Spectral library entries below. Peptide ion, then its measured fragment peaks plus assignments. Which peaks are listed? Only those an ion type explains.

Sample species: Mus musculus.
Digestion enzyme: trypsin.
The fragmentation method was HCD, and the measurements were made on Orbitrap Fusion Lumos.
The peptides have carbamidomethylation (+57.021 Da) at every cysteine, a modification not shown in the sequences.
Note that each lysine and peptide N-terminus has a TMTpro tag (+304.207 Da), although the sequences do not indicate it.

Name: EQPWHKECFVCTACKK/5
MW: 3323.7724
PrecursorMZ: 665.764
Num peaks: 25
110.07 429 Imm-H
305.21 509 intact tag
434.26 364 b1
451.32 536 y1
472.28 152 b6³⁺
491.76 159 b5²⁺
515.29 186 b7³⁺
522.33 188 y3²⁺
557.85 206 y4²⁺
562.32 999 b2
568.63 288 b8³⁺
608.37 272 y5²⁺
617.66 200 b9³⁺
650.68 156 b10³⁺
659.37 74 b3
688.39 573 y6²⁺
737.93 234 y7²⁺
781.77 139 y11³⁺
811.46 152 y8²⁺
817.46 234 a4
827.46 129 y12³⁺
845.45 436 b4
891.47 101 y9²⁺
955.99 80 y10²⁺
982.51 77 b5
How sure: 0.99